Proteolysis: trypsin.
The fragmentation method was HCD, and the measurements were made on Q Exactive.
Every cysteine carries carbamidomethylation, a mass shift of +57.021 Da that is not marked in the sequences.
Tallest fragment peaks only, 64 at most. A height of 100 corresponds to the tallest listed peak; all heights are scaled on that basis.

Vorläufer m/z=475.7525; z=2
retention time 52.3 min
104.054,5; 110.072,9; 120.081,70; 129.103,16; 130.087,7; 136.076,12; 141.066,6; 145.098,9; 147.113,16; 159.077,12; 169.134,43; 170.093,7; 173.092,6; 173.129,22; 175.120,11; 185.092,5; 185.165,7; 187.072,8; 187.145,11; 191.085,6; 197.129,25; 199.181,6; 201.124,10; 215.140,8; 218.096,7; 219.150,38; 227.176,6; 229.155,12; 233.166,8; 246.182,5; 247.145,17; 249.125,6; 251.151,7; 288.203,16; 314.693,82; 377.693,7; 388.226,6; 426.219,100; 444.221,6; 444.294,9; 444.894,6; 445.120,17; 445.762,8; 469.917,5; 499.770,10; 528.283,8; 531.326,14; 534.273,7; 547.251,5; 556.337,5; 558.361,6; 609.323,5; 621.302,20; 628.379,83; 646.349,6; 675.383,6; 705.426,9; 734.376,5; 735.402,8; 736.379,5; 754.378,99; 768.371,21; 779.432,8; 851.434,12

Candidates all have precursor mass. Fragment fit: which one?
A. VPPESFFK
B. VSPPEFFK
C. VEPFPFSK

A, i.e. VPPESFFK.

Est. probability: 0.95
Annotated peaks: {"120.081": "imm. F", "129.103": "y(1)-H2O", "130.087": "y(1)-NH3", "147.113": "y(1)", "169.134": "a(2)", "197.129": "b(2)", "377.693": "y(6) 2+", "426.219": "y(7) 2+", "528.283": "y(4)", "754.378": "y(6)", "851.434": "y(7)"}